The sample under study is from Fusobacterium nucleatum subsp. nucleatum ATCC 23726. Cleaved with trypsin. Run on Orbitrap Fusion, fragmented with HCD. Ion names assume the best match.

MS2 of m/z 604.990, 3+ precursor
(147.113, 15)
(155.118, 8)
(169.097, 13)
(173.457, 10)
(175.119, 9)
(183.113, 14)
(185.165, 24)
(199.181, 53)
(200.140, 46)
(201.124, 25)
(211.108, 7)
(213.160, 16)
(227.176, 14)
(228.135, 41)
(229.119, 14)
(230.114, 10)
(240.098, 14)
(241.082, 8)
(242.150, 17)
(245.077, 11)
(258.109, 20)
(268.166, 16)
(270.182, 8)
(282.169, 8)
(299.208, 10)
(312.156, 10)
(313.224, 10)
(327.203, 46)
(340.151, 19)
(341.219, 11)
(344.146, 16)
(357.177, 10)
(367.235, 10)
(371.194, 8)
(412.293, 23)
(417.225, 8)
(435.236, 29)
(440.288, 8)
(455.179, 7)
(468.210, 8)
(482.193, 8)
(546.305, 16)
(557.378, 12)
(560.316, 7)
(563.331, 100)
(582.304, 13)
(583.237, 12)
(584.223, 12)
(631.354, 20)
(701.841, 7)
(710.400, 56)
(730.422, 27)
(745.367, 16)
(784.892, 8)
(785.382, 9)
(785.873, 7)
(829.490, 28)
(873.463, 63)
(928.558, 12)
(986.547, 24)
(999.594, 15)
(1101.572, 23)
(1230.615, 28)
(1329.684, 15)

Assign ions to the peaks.
147.113 y1 | 199.181 a2 | 227.176 b2 | 282.169 y4++ | 344.146 internal-VED | 357.177 internal-QEV | 371.194 internal-LQE | 417.225 internal-PYR | 546.305 y4-NH3 | 563.331 y4 | 710.400 y5 | 784.892 y12-H2O++ | 785.382 y12-NH3++ | 873.463 y6 | 986.547 y7 | 1101.572 y8 | 1230.615 y9 | 1329.684 y10

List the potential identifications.
ILQEVEDIYFPYRK (confidence 99%)